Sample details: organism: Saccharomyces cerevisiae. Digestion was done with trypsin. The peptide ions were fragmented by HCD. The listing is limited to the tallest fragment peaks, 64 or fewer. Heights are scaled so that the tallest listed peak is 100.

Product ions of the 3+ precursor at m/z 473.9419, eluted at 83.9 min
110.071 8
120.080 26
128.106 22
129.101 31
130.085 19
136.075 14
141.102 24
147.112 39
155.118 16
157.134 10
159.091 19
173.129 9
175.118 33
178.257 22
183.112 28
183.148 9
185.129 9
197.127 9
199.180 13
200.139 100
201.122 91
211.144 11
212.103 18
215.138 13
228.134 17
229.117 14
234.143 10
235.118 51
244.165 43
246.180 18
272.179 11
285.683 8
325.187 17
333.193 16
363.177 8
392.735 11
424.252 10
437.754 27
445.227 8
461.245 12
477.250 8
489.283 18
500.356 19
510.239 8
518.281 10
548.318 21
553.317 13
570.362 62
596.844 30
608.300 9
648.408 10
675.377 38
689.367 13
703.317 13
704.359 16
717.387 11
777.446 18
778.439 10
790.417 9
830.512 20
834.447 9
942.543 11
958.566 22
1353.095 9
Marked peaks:
imm(H): 110.071
imm(F): 120.080
y1-H2O+: 129.101
y1-NH3+: 130.085
y1+: 147.112
a2+: 200.139
b2+: 228.134
y2+: 246.180
y5++: 285.683
b3+: 325.187
int. PHQ: 363.177
int. PNIV: 424.252
y9++: 548.318
y5+: 570.362
y10++: 596.844
y7+: 830.512
y8+: 958.566
Matches:
1. NIPHQFLPNIVK - 99%
PTMs: none | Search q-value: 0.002 | Specificity: one end was not made by the enzyme | Order not shown by the fragments: N1-I2, F6-L7, P8-I10